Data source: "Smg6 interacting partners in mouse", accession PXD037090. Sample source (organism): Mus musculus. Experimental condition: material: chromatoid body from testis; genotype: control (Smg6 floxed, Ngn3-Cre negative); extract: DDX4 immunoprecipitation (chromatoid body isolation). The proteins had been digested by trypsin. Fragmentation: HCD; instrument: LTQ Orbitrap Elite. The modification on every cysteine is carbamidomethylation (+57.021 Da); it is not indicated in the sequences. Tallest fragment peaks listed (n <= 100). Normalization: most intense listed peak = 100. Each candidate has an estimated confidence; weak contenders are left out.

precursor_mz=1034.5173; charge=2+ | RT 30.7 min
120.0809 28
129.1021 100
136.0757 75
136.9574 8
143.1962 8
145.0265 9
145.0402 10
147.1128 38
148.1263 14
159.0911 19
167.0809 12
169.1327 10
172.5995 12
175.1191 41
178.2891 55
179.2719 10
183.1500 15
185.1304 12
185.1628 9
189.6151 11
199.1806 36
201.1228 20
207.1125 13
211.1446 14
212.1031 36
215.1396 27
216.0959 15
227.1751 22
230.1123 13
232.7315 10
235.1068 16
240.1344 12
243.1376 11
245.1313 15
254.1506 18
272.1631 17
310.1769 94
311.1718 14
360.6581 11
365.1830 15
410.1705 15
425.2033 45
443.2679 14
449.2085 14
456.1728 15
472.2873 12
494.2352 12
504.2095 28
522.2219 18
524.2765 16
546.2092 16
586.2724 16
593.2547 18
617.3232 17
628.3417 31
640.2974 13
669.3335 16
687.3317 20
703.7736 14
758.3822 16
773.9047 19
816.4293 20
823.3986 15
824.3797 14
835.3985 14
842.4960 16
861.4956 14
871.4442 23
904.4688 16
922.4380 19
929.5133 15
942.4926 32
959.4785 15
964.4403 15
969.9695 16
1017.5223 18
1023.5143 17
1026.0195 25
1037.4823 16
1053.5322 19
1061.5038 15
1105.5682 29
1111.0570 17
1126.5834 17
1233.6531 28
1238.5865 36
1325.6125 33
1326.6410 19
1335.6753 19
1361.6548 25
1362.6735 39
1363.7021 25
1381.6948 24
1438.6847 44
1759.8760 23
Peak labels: 147.1128: y1 +K, 310.1769: y2 +Y, 425.2033: y3 +D, 524.2765: y4 +V, 687.3317: y5 +Y, 758.3822: y6 +A, 871.4442: y7 +L, 942.4926: y8 +A, 1105.5682: y9 +Y, 1233.6531: y10 +K, 617.3232: y10^2, 1362.6735: y11 +E, 773.9047: y13^2 +AL, 230.1123: b3 +ASA, 522.2219: b5 +YE, 593.2547: b6 +A, 835.3985: b8 +LE, 1381.6948: b13, 129.1021: y1-H2O, 669.3335: y5-H2O, 212.1031: b3-H2O, 504.2095: b5-H2O, 1363.7021: b13-H2O, 1026.0195: p-NH3^2, 136.0757: Imm-Y
Putative peptide: ASAYEALEKYALAYVDYK
Estimated confidence: almost certain
Close rivals: -
PTMs: none | Error: -0.0 ppm | Source protein: Mitochondrial import receptor subunit TOM34 (Tomm34, Q9CYG7) | Protein positions: 92-109 | Organism: Mus musculus | Order taken from the database: A1-A3, Y4-E5